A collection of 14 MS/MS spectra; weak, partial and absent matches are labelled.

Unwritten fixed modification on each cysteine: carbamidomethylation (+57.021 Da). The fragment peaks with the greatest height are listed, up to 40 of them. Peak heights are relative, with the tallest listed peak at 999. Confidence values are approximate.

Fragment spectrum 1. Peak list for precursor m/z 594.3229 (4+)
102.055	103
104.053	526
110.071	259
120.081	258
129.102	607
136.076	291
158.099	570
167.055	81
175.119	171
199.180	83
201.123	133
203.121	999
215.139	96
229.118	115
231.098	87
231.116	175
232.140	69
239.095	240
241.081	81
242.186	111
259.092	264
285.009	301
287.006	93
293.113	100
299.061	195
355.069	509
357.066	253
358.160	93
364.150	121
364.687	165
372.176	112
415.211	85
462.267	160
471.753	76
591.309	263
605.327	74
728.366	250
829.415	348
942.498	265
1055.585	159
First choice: MVEEILKYEALLLTHESSIR
Estimated confidence: strong, 90%
Mass error: +0.5 ppm | Bond coverage: 8 of 19 | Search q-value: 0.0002
Interpreted peaks: y1 at 175.119; y4 at 462.267; y5 at 591.309; y6 at 728.366; y6++ at 364.687; y7 at 829.415; y7++ at 415.211; y8 at 942.498; y8++ at 471.753; y9 at 1055.585; b2 at 231.116; a2 at 203.121; int(SI) at 201.123; int(LT) at 215.139; int(VE) at 229.118; int(EE-CO) at 231.098; int(EE-H2O) at 241.081; int(LK) at 242.186; int(EE) at 259.092; int(YE) at 293.113; int(VEE) at 358.160; int(YEA) at 364.150; int(EEI) at 372.176; immonium E at 102.055; immonium M at 104.053; immonium H at 110.071; immonium Y at 136.076

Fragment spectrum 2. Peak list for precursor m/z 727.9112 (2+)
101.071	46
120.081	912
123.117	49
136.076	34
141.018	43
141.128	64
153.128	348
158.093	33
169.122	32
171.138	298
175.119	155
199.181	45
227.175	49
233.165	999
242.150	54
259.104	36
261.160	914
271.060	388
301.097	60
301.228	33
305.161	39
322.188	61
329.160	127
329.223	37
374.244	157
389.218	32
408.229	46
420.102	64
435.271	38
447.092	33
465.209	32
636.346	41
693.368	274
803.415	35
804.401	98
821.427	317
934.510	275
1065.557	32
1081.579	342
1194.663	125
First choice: FLIFLQGNSIFR
Estimated confidence: very strong, 99%
Mass error: -0.2 ppm | Bond coverage: 9 of 11 | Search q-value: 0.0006
Interpreted peaks: y1 at 175.119; y2 at 322.188; y3 at 435.271; y5 at 636.346; y6 at 693.368; y7 at 821.427; y8 at 934.510; y9 at 1081.579; y10 at 1194.663; b2 at 261.160; b3 at 374.244; y1-NH3 at 158.093; y2-NH3 at 305.161; y7-H2O at 803.415; y7-NH3 at 804.401; a2 at 233.165; int(LI-CO) at 199.181; int(LI) at 227.175; int(LQ) at 242.150; int(GNS) at 259.104; int(FLQ) at 389.218; immonium Q at 101.071; immonium F at 120.081

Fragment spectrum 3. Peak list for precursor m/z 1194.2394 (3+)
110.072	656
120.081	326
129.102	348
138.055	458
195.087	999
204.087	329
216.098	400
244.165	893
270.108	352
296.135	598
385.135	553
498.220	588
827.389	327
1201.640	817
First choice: GHTYVDIHNTIAGFSQSCDLYPGDDLFSLLPK
Estimated confidence: weak, 60%
Alternative assignments: something unlisted (weak, 40%)
Interpreted peaks: y2 at 244.165; y11 at 1201.640; b2 at 195.087; b3 at 296.135; y1-H2O at 129.102; int(NT) at 216.098; int(PGD) at 270.108; int(PGDD) at 385.135; int(PGDDL) at 498.220; immonium H at 110.072; immonium F at 120.081

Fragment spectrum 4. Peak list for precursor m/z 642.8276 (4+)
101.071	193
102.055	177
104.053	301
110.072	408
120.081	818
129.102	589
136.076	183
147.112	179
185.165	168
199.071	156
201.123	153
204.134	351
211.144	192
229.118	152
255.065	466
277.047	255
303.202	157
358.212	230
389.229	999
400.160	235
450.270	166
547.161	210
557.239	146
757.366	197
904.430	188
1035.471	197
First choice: FDHPFIFMIVESETQSPLFVGK
Estimated confidence: strong, 90%
Mass error: +1.7 ppm | Bond coverage: 8 of 21 | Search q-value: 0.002
Interpreted peaks: y1 at 147.112; y2 at 204.134; y3 at 303.202; y4 at 450.270; b3 at 400.160; b6 at 757.366; b7 at 904.430; b8 at 1035.471; y1-H2O at 129.102; int(VE-CO) at 201.123; int(PL) at 211.144; int(VE) at 229.118; int(PFI) at 358.212; immonium Q at 101.071; immonium E at 102.055; immonium M at 104.053; immonium H at 110.072; immonium F at 120.081

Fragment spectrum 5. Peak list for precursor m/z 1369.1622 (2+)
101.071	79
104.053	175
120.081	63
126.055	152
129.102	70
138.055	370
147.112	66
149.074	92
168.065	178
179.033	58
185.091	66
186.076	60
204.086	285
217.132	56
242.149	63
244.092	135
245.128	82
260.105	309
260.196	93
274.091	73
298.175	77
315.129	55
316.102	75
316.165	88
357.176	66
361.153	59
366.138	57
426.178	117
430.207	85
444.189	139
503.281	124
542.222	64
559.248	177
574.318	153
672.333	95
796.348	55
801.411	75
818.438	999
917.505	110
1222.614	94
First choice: MQTTIQDNVENLQSSMVPFANELK
Estimated confidence: strong, 90%
Mass error: -0.0 ppm | Bond coverage: 9 of 23 | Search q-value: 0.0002
Interpreted peaks: y1 at 147.112; y2 at 260.196; y4 at 503.281; y5 at 574.318; y7 at 818.438; y8 at 917.505; y11 at 1222.614; b2 at 260.105; b3 at 361.153; y1-H2O at 129.102; y7-NH3 at 801.411; b4-H2O at 444.189; int(PF-CO) at 217.132; int(IQ) at 242.149; int(QD) at 244.092; int(PF) at 245.128; int(ANE) at 315.129; int(PFA) at 316.165; int(IQD) at 357.176; int(PFAN) at 430.207; int(PFANE) at 559.248; int(PFANEL) at 672.333; immonium Q at 101.071; immonium M at 104.053; immonium F at 120.081

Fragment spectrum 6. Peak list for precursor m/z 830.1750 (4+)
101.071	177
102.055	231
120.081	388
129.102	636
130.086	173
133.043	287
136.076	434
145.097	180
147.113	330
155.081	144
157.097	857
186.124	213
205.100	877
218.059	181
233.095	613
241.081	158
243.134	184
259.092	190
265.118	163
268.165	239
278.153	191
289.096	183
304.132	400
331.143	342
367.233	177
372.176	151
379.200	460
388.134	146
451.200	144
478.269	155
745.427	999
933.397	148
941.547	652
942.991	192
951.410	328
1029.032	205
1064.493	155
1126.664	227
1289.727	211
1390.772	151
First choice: TMAFLEEELVVTACGLYTYGKPVPGLVTMK
Estimated confidence: strong, 90%
Mass error: -2.7 ppm | Bond coverage: 14 of 29 | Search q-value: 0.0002
Interpreted peaks: y1 at 147.113; y2 at 278.153; y3 at 379.200; y4 at 478.269; y7 at 745.427; y9 at 941.547; y11 at 1126.664; y12 at 1289.727; y13 at 1390.772; b2 at 233.095; b3 at 304.132; b4 at 451.200; b8 at 951.410; b9 at 1064.493; y1-H2O at 129.102; y1-NH3 at 130.086; b8-H2O at 933.397; a2 at 205.100; int(PG) at 155.081; int(GK) at 186.124; int(CG) at 218.059; int(EE-H2O) at 241.081; int(LE) at 243.134; int(EE) at 259.092; int(YT) at 265.118; int(PGL) at 268.165; int(ACG) at 289.096; int(CGL) at 331.143; int(VPGL) at 367.233; int(LEE) at 372.176; int(EEE) at 388.134; immonium E at 102.055; immonium F at 120.081; immonium C(cam) at 133.043; immonium Y at 136.076

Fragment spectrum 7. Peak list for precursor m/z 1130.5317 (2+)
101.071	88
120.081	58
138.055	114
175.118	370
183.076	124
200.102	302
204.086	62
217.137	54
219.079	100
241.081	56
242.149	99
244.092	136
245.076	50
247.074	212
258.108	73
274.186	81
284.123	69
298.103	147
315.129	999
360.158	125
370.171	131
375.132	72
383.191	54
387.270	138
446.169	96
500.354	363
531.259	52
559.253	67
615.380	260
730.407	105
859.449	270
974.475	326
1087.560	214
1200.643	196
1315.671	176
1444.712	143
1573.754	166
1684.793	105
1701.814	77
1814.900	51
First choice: AQDMLQEEDLIDEDDILVR
Estimated confidence: very strong, 99%
Mass error: -3.9 ppm | Bond coverage: 17 of 18 | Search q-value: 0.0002
Interpreted peaks: y1 at 175.118; y2 at 274.186; y3 at 387.270; y4 at 500.354; y5 at 615.380; y6 at 730.407; y7 at 859.449; y8 at 974.475; y9 at 1087.560; y10 at 1200.643; y11 at 1315.671; y12 at 1444.712; y13 at 1573.754; y14 at 1701.814; y15 at 1814.900; b2 at 200.102; b3 at 315.129; b4 at 446.169; b5 at 559.253; y14-NH3 at 1684.793; b2-NH3 at 183.076; b3-NH3 at 298.103; a5 at 531.259; int(DM-CO) at 219.079; int(LQ) at 242.149; int(QD) at 244.092; int(ED) at 245.076; int(DM) at 247.074; int(QE) at 258.108; int(DML) at 360.158; int(QDM) at 375.132; immonium Q at 101.071

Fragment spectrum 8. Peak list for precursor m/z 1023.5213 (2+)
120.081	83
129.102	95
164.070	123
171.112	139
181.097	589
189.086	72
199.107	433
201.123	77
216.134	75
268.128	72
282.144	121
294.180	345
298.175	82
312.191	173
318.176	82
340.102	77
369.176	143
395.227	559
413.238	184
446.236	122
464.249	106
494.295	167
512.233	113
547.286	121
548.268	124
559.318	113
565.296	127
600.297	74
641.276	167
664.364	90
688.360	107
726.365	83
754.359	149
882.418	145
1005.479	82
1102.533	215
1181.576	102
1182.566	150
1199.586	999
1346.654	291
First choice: STPTLTVFPPSTEELQGNK
Estimated confidence: very strong, 99%
Mass error: -1.8 ppm | Bond coverage: 9 of 18 | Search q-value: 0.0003
Interpreted peaks: y3 at 318.176; y4 at 446.236; y5 at 559.318; y6 at 688.360; y9 at 1005.479; y10 at 1102.533; y11 at 1199.586; y11++ at 600.297; y12 at 1346.654; b2 at 189.086; y1-H2O at 129.102; y11-H2O at 1181.576; y11-NH3 at 1182.566; b3-H2O at 268.128; b4-H2O at 369.176; int(PPS) at 282.144; int(PTL-H2O) at 294.180; int(PTL) at 312.191; int(TPTL) at 413.238; int(PPSTE) at 512.233; int(PPSTEE) at 641.276; immonium F at 120.081

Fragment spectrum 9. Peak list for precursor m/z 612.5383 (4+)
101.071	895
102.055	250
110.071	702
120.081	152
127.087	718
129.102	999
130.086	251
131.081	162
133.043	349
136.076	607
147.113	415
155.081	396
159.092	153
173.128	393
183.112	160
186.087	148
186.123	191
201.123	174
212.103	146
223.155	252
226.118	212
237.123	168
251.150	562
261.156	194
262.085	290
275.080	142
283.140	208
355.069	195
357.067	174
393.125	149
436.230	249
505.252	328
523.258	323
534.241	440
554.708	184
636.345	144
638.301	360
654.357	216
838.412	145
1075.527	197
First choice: HLGQSLNCNANVYM(+15.99)RPWENK
Estimated confidence: strong, 90%
Mass error: -1.2 ppm | Bond coverage: 6 of 19 | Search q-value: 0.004
Interpreted peaks: y1 at 147.113; y2 at 261.156; y2++ at 131.081; b2 at 251.150; b4 at 436.230; b5 at 523.258; b6 at 636.345; y1-H2O at 129.102; y1-NH3 at 130.086; y8-CH4SO at 1075.527; b5-H2O at 505.252; a2 at 223.155; immonium Q at 101.071; immonium E at 102.055; immonium H at 110.071; immonium C(cam) at 133.043; immonium Y at 136.076; immonium W at 159.092

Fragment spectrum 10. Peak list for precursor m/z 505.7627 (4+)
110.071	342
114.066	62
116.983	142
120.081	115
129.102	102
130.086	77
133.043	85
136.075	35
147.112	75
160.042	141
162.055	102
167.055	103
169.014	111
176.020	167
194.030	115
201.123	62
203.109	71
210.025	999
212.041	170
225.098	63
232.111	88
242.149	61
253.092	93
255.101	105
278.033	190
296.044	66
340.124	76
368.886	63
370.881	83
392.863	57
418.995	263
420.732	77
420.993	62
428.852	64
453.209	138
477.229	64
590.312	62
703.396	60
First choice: LSHDLQCVNIHLLSNEK
Estimated confidence: strong, 90%
Mass error: +0.5 ppm | Bond coverage: 7 of 16 | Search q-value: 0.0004
Interpreted peaks: y1 at 147.112; y4 at 477.229; y5 at 590.312; y6 at 703.396; y7++ at 420.732; b2 at 201.123; b4 at 453.209; y1-H2O at 129.102; y1-NH3 at 130.086; immonium H at 110.071; immonium C(cam) at 133.043

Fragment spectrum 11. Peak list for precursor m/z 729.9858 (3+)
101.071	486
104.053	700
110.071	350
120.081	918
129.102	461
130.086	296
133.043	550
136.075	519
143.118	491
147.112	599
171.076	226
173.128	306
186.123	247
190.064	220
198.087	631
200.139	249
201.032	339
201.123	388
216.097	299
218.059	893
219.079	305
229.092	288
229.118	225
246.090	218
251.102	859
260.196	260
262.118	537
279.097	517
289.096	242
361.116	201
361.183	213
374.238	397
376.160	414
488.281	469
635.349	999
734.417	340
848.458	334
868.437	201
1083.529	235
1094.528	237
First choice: GCATENTCSLDMNVFNNIK
Estimated confidence: very strong, 99%
Mass error: -1.8 ppm | Bond coverage: 10 of 18 | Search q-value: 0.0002
Interpreted peaks: y1 at 147.112; y2 at 260.196; y3 at 374.238; y4 at 488.281; y5 at 635.349; y6 at 734.417; y7 at 848.458; y9 at 1094.528; b2 at 218.059; b3 at 289.096; y1-H2O at 129.102; y1-NH3 at 130.086; a2 at 190.064; int(SL-CO) at 173.128; int(NT-H2O) at 198.087; int(SL) at 201.123; int(NT) at 216.097; int(NN) at 229.092; int(LD) at 229.118; int(MN) at 246.090; int(FN) at 262.118; int(DMN) at 361.116; int(NVF) at 361.183; int(FNN) at 376.160; immonium M at 104.053; immonium F at 120.081; immonium C(cam) at 133.043

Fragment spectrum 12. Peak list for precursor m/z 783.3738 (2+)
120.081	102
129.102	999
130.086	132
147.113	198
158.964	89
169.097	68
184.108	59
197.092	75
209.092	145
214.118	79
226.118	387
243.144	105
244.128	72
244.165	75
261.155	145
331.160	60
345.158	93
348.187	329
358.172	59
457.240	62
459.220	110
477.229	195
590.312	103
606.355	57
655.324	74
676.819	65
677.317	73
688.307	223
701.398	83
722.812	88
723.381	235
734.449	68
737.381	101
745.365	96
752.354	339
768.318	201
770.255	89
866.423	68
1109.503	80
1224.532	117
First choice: VNKDNEEFIESNK
Estimated confidence: very strong, 99%
Mass error: -2.5 ppm | Bond coverage: 10 of 12 | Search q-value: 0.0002
Interpreted peaks: y1 at 147.113; y2 at 261.155; y3 at 348.187; y4 at 477.229; y5 at 590.312; y6 at 737.381; y7 at 866.423; y9 at 1109.503; y10 at 1224.532; y11++ at 676.819; b2 at 214.118; b4 at 457.240; y1-H2O at 129.102; y1-NH3 at 130.086; y2-H2O at 243.144; y2-NH3 at 244.128; y3-NH3 at 331.160; y4-H2O at 459.220; b2-NH3 at 197.092; int(NKD) at 358.172; immonium F at 120.081; y11++ isotope at 677.317

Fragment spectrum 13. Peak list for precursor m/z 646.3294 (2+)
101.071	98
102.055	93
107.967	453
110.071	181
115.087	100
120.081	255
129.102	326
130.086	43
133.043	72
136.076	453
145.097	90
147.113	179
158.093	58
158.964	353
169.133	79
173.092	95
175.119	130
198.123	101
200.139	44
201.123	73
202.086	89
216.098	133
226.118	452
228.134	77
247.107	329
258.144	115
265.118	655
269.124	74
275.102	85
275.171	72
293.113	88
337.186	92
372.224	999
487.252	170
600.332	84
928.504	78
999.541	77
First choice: EYATNLLDPQK
Estimated confidence: very strong, 99%
Mass error: -1.0 ppm | Bond coverage: 7 of 10 | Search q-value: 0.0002
Interpreted peaks: y1 at 147.113; y2 at 275.171; y3 at 372.224; y4 at 487.252; y5 at 600.332; y8 at 928.504; y9 at 999.541; b2 at 293.113; y1-H2O at 129.102; y1-NH3 at 130.086; y2-NH3 at 258.144; b2-H2O at 275.102; a1 at 102.055; a2 at 265.118; int(AT-CO) at 145.097; int(AT) at 173.092; int(PQ-CO) at 198.123; int(NL-CO) at 200.139; int(TN) at 216.098; int(PQ) at 226.118; int(NL) at 228.134; immonium Q at 101.071; immonium Y at 136.076

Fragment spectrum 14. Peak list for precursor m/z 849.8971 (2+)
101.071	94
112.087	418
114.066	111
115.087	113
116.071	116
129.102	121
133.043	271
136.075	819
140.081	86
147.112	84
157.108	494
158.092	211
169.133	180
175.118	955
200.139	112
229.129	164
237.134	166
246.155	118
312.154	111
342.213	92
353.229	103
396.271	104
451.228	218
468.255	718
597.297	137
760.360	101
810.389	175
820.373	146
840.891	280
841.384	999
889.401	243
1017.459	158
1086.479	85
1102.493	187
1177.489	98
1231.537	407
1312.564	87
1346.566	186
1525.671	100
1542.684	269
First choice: RPVDEYEQCYLAR
Estimated confidence: very strong, 99%
Mass error: -2.1 ppm | Bond coverage: 10 of 12 | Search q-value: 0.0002
Interpreted peaks: y1 at 175.118; y2 at 246.155; y6 at 810.389; y8 at 1102.493; y9 at 1231.537; y10 at 1346.566; y12 at 1542.684; b3 at 353.229; b4 at 468.255; b5 at 597.297; b6 at 760.360; b7 at 889.401; b8 at 1017.459; b9 at 1177.489; y1-H2O at 157.108; y1-NH3 at 158.092; y2-NH3 at 229.129; y3-NH3 at 342.213; y12-NH3 at 1525.671; b2-NH3 at 237.134; b4-NH3 at 451.228; p-H2O++ at 840.891; p-NH3++ at 841.384; int(PVD) at 312.154; immonium Q at 101.071; immonium R-NH3 at 112.087; immonium C(cam) at 133.043; immonium Y at 136.075

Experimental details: Origin (species): Rattus norvegicus. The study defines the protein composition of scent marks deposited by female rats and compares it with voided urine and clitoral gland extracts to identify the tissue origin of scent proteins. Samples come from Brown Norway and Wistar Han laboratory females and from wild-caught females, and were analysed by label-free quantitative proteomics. Digestion: trypsin.